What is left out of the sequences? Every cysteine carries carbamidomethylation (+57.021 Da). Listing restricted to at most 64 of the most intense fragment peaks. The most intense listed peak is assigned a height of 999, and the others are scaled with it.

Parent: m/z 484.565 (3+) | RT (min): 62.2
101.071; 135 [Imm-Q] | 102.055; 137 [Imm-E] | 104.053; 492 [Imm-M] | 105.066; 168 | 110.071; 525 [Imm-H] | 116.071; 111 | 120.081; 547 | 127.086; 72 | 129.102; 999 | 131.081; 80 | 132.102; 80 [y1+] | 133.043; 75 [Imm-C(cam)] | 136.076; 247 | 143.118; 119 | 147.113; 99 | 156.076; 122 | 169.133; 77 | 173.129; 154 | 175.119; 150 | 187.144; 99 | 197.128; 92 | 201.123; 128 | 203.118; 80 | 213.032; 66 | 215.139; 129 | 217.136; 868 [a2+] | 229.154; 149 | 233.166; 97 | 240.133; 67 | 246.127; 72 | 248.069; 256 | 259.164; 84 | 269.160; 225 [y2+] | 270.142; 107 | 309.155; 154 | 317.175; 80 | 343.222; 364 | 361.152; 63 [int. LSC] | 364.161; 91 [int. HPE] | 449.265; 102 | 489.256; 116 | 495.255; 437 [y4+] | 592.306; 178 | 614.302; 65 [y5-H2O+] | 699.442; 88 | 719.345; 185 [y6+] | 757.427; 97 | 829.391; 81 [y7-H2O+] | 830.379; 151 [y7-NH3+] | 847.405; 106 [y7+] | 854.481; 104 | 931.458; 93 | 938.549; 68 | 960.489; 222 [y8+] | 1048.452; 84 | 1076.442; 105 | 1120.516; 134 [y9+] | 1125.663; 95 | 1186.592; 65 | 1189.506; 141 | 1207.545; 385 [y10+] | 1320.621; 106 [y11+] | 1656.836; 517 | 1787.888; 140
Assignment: MLSCLQSHPEHI
Conf.: 99%
Formula: C61H98N18O19S2; Theoretical neutral mass: 1450.6697 Da; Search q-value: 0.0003; From protein: Glycerol-3-phosphate dehydrogenase 1-like protein (Gpd1l, Q3ULJ0); Organism: Mus musculus; Observed mass: 1450.673 Da; Order not shown by the fragments: S7-H8, P9-E10

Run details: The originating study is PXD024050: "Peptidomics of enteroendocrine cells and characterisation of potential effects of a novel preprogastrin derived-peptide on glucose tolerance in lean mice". The sample is from Mus musculus. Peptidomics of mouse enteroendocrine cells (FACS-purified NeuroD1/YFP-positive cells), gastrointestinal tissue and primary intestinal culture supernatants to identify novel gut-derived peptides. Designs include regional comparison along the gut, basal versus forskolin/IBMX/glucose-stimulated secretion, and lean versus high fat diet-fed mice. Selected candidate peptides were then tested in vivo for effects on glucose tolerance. No digest: the peptides were measured without adding a protease. MS used: Q Exactive.